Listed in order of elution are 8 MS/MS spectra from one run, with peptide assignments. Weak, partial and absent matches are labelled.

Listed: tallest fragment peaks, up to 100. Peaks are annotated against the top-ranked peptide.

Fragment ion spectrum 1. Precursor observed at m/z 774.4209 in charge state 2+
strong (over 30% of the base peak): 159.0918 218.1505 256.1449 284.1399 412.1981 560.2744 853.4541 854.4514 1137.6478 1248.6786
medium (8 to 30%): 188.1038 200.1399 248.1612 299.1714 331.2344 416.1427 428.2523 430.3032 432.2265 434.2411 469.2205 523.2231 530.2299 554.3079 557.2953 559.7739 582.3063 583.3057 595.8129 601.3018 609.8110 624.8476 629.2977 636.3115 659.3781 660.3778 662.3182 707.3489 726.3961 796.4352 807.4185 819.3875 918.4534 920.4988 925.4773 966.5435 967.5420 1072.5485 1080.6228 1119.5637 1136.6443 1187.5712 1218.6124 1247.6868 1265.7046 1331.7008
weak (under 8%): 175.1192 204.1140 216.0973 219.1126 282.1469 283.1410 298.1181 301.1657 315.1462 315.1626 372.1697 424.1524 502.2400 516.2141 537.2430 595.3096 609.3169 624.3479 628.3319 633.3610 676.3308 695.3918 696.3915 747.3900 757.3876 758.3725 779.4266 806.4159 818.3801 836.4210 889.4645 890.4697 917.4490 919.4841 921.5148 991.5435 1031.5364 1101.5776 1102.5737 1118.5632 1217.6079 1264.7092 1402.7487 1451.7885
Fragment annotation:
y2 +AK: 218.1505
y3 +L: 331.2344
y4 +V: 430.3032
y6 +ND: 659.3781
y7 +H: 796.4352
y8 +G: 853.4541
y9 +I: 966.5435
y11 +GL: 1136.6443
y12 +Q: 1264.7092
b2 +PW: 284.1399
b3 +Q: 412.1981
b4 +G: 469.2205
b5 +L: 582.3063
b6 +I: 695.3918
b8 +GH: 889.4645
b10(2+) +ND: 559.7739
b11 +V: 1217.6079
y2-H2O: 200.1399
y8-NH3: 836.4210
y12-NH3: 1247.6868
y12-NH3(2+): 624.3479
a2: 256.1449
a5: 554.3079
int. QGL: 299.1714
int. WQG: 372.1697
imm. W: 159.0918
y12-NH3(2+)+i: 624.8476
Assignment: PWQGLIGHNDVLAK (0.99)
Calculated mass: 1546.8256 Da | Species: Bombyx mori | Order not shown by the fragments: P1-W2, N9-D10, A13-K14

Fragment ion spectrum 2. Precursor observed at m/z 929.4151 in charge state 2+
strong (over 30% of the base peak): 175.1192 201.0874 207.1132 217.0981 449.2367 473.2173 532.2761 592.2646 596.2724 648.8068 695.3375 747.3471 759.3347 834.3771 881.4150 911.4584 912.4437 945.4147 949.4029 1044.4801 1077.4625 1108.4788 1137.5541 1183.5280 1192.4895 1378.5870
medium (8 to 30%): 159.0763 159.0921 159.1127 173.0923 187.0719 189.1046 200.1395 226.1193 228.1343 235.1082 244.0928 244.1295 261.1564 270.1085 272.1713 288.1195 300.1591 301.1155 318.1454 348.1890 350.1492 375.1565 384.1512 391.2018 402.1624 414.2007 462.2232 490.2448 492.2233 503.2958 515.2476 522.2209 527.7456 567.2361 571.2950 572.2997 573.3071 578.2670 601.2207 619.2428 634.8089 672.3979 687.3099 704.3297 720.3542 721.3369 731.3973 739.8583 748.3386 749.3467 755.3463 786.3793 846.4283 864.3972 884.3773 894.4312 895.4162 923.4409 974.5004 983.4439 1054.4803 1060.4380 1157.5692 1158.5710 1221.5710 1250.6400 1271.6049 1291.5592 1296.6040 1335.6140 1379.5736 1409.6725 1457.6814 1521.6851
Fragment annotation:
y2 +NK: 261.1564
y3 +S: 348.1890
y4 +T: 449.2367
y5 +M[+15.9949]: 596.2724
y6 +Y: 759.3347
y7 +W: 945.4147
y8 +Y: 1108.4788
y9 +L: 1221.5710
y10 +N: 1335.6140
y12 +GE: 1521.6851
b2 +FS: 235.1082
b5 +TGE: 522.2209
b7 +NL: 749.3467
y2-NH3: 244.1295
y5-CH4SO: 532.2761
y5-H2O: 578.2670
y6-CH4SO: 695.3375
y7-CH4SO: 881.4150
y8-CH4SO: 1044.4801
y9-CH4SO: 1157.5692
y10-CH4SO: 1271.6049
y12-CH4SO: 1457.6814
b2-H2O: 217.0981
b3-H2O: 318.1454
b6-NH3: 619.2428
a2: 207.1132
int. TGE-H2O: 270.1085
int. TGE: 288.1195
int. GEN: 301.1155
int. NLY: 391.2018
int. TGEN: 402.1624
int. GENL: 414.2007
imm. W: 159.0921
y9-CH4SO+i: 1158.5710
Assignment: FSTGENLYWYM[+15.9949]TSNK with an M+1 precursor (0.99)
Calculated mass: 1855.8087 Da | Species: Bombyx mori | Order not shown by the fragments: F1-S2, G4-E5, N14-K15

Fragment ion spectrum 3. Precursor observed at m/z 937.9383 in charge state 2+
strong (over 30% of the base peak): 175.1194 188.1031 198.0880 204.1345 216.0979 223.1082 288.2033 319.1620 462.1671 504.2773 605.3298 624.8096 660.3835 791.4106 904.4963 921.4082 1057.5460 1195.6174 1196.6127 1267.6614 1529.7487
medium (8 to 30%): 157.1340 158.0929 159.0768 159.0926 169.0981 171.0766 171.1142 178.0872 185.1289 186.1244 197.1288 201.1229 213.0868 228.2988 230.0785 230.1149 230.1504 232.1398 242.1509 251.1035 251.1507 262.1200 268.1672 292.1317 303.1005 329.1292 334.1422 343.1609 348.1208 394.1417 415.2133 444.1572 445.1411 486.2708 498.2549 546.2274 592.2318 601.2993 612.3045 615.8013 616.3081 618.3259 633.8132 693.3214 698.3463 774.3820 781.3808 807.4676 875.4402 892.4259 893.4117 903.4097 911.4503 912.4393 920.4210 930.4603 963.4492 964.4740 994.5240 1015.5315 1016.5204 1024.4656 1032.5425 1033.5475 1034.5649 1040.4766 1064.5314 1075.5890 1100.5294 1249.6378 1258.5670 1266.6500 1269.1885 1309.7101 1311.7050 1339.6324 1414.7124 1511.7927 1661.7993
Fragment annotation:
y2 +GK: 204.1345
y3 +D: 319.1620
y4 +K[+57.0215]: 504.2773
y5 +T: 605.3298
y6 +W: 791.4106
y7 +L: 904.4963
y8 +Q: 1032.5425
y9 +Y: 1195.6174
y10 +A: 1266.6500
b2 +NT: 216.0979
b4 +MD: 462.1671
y2-H2O: 186.1244
y4-H2O: 486.2708
y6-NH3: 774.3820
y8-NH3: 1015.5315
y10-NH3: 1249.6378
y11-H2O(2+): 698.3463
b2-H2O: 198.0880
b3-H2O: 329.1292
b4-H2O: 444.1572
b4-NH3: 445.1411
a2: 188.1031
int. DFA: 334.1422
int. TMD: 348.1208
int. MDF: 394.1417
imm. W: 159.0926
Assignment: NTMDFAYQLWTK[+57.0215]DGK (0.75); alternatively other (0.25)

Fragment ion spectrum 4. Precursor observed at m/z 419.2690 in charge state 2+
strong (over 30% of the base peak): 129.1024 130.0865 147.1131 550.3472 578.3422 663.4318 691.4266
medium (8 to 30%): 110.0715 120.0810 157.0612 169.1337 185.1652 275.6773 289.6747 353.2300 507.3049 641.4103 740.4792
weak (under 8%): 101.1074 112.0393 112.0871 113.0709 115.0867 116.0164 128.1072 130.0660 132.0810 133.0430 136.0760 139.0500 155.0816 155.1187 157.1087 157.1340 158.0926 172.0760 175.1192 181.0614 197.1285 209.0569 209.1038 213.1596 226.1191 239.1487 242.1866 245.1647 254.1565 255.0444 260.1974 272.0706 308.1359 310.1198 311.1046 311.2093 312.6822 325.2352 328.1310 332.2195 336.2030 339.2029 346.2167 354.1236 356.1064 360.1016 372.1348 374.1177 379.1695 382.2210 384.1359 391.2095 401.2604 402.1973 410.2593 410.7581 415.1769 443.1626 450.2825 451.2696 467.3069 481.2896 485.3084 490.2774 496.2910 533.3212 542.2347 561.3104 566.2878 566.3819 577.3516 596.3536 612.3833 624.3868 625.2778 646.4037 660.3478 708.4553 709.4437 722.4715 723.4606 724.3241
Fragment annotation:
y1 +K: 147.1131
y2 +I: 260.1974
y5 +PGA: 485.3084
y6 +R: 641.4103
y7 +V: 740.4792
b2 +PV: 197.1285
b3 +R: 353.2300
b4 +P: 450.2825
b5 +G: 507.3049
b5(2+): 254.1565
b6 +A: 578.3422
b6(2+): 289.6747
b7 +I: 691.4266
b7(2+): 346.2167
y1-H2O: 129.1024
y1-NH3: 130.0865
y2-H2O: 242.1866
y6-NH3: 624.3868
b3-NH3: 336.2030
b5-NH3: 490.2774
b6-NH3: 561.3104
a2: 169.1337
a3: 325.2352
a6: 550.3472
a7: 663.4318
p-NH3(2+): 410.7581
int. PG: 155.0816
int. PGA: 226.1191
int. PGAI: 339.2029
int. RPGA: 382.2210
imm. K: 101.1074
imm. R-NH3: 112.0871
Assignment: PVRPGAIK (0.99)
Calculated mass: 836.5232 Da | Order not shown by the fragments: none

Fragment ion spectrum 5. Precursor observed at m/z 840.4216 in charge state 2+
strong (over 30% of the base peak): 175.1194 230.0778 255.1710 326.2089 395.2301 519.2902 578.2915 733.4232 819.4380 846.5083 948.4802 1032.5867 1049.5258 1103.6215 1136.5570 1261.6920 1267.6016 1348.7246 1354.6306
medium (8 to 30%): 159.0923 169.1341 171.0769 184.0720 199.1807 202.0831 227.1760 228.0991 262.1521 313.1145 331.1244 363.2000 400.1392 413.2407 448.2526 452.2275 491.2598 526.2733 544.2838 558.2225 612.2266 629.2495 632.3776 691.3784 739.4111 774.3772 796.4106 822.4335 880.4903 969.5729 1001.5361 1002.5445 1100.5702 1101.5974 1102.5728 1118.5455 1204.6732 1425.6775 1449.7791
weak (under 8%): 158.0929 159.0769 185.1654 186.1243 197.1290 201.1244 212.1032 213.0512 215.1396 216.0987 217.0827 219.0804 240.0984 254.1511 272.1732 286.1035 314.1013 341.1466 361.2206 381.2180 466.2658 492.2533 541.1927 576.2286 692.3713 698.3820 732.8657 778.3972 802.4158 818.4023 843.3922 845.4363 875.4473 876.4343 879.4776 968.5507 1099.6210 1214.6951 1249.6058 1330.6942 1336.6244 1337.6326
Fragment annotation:
y1 +R: 175.1194
y3 +SV: 361.2206
y4 +S: 448.2526
y5 +A: 519.2902
y6 +I: 632.3776
y7 +T: 733.4232
y8 +I: 846.5083
y9 +W: 1032.5867
y10 +A: 1103.6215
y11 +T: 1204.6732
y12 +G: 1261.6920
y13 +S: 1348.7246
y14 +T: 1449.7791
b2 +ND: 230.0778
b3 +T: 331.1244
b6 +SGT: 576.2286
y1-NH3: 158.0929
b2-NH3: 213.0512
b3-H2O: 313.1145
b3-NH3: 314.1013
b6-H2O: 558.2225
b7-H2O: 629.2495
a2: 202.0831
int. GT: 159.0769
int. IT-H2O: 197.1290
int. IT: 215.1396
int. DT: 217.0827
imm. W: 159.0923
Assignment: NDTSGTAWITIASSVR with an M+1 precursor (0.99)
Calculated mass: 1677.8322 Da | Order not shown by the fragments: N1-D2, S14-V15

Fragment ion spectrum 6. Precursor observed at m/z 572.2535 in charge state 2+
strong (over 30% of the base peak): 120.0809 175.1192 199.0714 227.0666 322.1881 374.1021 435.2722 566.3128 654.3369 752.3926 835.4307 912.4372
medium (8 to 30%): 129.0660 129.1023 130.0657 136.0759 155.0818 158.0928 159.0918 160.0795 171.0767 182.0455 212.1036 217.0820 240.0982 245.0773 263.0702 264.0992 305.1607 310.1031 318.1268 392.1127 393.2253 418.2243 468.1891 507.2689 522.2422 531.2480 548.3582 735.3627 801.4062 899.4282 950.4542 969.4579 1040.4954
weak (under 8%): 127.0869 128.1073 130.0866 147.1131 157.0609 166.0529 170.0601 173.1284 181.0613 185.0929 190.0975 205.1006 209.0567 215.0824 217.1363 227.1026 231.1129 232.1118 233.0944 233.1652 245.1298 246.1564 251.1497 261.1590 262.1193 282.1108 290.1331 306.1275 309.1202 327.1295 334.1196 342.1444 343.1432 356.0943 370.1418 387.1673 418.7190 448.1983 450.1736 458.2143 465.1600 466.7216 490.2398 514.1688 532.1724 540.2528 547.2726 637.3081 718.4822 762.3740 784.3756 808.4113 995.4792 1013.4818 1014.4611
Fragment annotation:
y1 +R: 175.1192
y2 +F: 322.1881
y3 +I: 435.2722
y4 +M: 566.3128
y5 +W: 752.3926
y6 +M[+15.9949]: 899.4282
y7 +D: 1014.4611
b2 +[+42.0106]-SD: 245.0773
b3 +M[+15.9949]: 392.1127
y1-NH3: 158.0928
y2-NH3: 305.1607
y5-NH3: 735.3627
y6-CH4SO: 835.4307
y7-CH4SO: 950.4542
b2-H2O: 227.0666
b3-H2O: 374.1021
a2: 217.0820
p-CH4SO(2+): 540.2528
int. MI-CO: 217.1363
int. IF-CO: 233.1652
int. MI: 245.1298
int. IF: 261.1590
int. DM[+15.9949]: 263.0702
int. WM-CO: 290.1331
int. M[+15.9949]W-CO: 306.1275
int. WM: 318.1268
int. M[+15.9949]W: 334.1196
int. M[+15.9949]WM: 465.1600
imm. F: 120.0809
imm. W: 159.0918
Assignment: [+42.0106]-SDM[+15.9949]WMIFR (0.90)
Calculated mass: 1142.4889 Da | Order not shown by the fragments: none

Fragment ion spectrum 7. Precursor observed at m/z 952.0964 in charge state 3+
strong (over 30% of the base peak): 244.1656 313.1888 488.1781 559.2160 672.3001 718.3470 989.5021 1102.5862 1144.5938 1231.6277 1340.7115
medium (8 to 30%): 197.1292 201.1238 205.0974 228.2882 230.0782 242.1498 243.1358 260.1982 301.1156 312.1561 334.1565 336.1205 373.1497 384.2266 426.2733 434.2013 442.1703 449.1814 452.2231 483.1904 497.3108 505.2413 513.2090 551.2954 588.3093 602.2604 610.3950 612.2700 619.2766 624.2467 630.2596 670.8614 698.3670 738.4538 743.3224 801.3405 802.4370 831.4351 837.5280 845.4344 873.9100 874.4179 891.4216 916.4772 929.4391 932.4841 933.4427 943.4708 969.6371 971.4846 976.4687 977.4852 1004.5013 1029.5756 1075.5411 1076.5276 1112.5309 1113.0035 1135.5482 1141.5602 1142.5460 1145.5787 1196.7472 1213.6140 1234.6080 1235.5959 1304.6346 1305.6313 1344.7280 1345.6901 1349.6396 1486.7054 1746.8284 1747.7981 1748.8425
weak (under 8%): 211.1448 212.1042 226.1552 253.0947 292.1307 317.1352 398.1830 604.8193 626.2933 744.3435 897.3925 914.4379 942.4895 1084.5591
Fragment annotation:
y2 +PK: 244.1656
y5 +WGT: 588.3093
y8 +SSE: 891.4216
y9 +I: 1004.5013
y10 +M: 1135.5482
y11 +V: 1234.6080
y12 +D: 1349.6396
y13 +H: 1486.7054
y15 +PY: 1746.8284
y15(2+): 873.9100
y18(2+) +WYQ: 1112.5309
b2 +FG: 205.0974
b4 +YD: 483.1904
b5 +F: 630.2596
y2-H2O: 226.1552
y4-H2O: 384.2266
y16-NH3(2+): 929.4391
b12-H2O(2+): 801.3405
a5: 602.2604
y15(2+)+i: 874.4179
Assignment: FGYDFWYQPYHDVMISSEWGTPK with an M+1 precursor (0.90)
Calculated mass: 2852.2581 Da | Order not shown by the fragments: F1-G2, Y3-D4, W6-Q8, P9-Y10, S16-E18, W19-T21, P22-K23

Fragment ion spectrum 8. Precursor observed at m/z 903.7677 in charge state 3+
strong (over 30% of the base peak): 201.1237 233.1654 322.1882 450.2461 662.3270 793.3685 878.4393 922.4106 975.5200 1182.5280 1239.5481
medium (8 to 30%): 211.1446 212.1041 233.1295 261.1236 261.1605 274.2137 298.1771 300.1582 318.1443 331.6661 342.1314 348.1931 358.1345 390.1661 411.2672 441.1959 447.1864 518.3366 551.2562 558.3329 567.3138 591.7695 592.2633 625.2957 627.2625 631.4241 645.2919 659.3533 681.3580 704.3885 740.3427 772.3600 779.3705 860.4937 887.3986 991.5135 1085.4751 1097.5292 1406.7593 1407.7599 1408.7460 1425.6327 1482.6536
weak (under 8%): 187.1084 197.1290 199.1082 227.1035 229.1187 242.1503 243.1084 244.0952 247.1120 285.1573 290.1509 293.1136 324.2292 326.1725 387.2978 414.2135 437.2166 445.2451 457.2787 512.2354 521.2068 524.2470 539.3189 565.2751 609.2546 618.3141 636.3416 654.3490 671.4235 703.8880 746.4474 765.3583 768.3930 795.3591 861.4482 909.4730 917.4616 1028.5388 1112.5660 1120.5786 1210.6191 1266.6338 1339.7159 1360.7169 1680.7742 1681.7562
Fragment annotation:
y2 +FR: 322.1882
y3 +Q: 450.2461
y4 +D: 565.2751
y5 +P: 662.3270
y5(2+): 331.6661
y6 +M: 793.3685
y7 +E: 922.4106
y8 +Y: 1085.4751
y9 +P: 1182.5280
y9(2+): 591.7695
y10 +G: 1239.5481
y11 +W: 1425.6327
y12 +G: 1482.6536
b2 +FI: 261.1605
b3 +S: 348.1931
b4 +P: 445.2451
b5 +I: 558.3329
b9: 1028.5388
b12-NH3: 1266.6338
a2: 233.1654
int. PT: 199.1082
int. IS: 201.1237
int. PI: 211.1446
int. NP: 212.1041
int. PY-CO: 233.1295
int. IQ: 242.1503
int. QD: 244.0952
int. PY: 261.1236
int. YE: 293.1136
int. ISP: 298.1771
int. GPY: 318.1443
int. PII: 324.2292
int. QDN: 358.1345
int. PYE: 390.1661
int. GPYE: 447.1864
int. PYEM: 521.2068
int. PIIQD: 567.3138
int. PIIQDN: 681.3580
Assignment: FISPIIQDNPTGWGPYEMPDQFR with an M+1 precursor (0.98)
Calculated mass: 2707.2741 Da | Species: Bombyx mori | Order not shown by the fragments: F1-I2, I6-N9, P10-T11, F22-R23

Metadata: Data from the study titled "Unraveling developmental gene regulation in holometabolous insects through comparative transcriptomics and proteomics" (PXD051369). Organism of origin: Bombyx mori. Peptides were produced with trypsin as the protease. The peptide ions were fragmented by HCD; the mass spectrometer was Orbitrap Exploris 480.